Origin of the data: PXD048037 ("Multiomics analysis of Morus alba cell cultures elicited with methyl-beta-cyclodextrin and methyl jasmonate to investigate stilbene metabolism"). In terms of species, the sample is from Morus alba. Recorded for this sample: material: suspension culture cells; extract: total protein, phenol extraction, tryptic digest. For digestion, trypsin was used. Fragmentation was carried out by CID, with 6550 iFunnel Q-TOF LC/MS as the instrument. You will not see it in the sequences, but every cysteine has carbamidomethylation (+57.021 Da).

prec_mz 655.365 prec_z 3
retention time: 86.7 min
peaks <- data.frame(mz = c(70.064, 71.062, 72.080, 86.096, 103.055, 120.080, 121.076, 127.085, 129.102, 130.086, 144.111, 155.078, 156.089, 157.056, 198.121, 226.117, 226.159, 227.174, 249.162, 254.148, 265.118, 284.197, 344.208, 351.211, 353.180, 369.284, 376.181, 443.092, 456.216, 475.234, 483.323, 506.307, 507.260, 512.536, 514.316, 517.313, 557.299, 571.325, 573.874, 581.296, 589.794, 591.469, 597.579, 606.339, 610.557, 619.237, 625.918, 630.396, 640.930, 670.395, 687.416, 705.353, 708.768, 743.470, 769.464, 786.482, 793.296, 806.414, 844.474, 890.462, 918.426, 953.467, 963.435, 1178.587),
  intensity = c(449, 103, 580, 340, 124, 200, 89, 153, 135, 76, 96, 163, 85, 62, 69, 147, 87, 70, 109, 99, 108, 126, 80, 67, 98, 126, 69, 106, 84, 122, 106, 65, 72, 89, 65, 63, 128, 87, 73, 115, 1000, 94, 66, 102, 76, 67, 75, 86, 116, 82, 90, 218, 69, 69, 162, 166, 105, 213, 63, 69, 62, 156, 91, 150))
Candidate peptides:
* K(+43.01)VVLFGVPGAFTPTCSLK [30%]
* (+43.01)-KVVLFGVPGAFTPTCSLK [5%]
Peak labels, assuming the first:
* 507.26 = y4
* 705.35 = y6
* 353.18 = y6(2+)
* 806.41 = y7
* 953.47 = y8
* 1178.59 = y11
* 589.79 = y11(2+)
* 483.32 = b4
* 630.40 = b5
* 687.42 = b6
* 344.21 = b6(2+)
* 786.48 = b7
* 506.31 = b10(2+)
* 129.10 = y1-H2O
* 130.09 = y1-NH3
* 254.15 = b2-NH3
* 127.09 = b2-H2O(2+)
* 670.40 = b6-NH3
* 769.46 = b7-NH3
* 571.33 = b11-NH3(2+)
* 144.11 = a1
* 226.12 = int PGA
* 70.06 = immonium P
* 72.08 = immonium V
* 86.10 = immonium L/I
* 120.08 = immonium F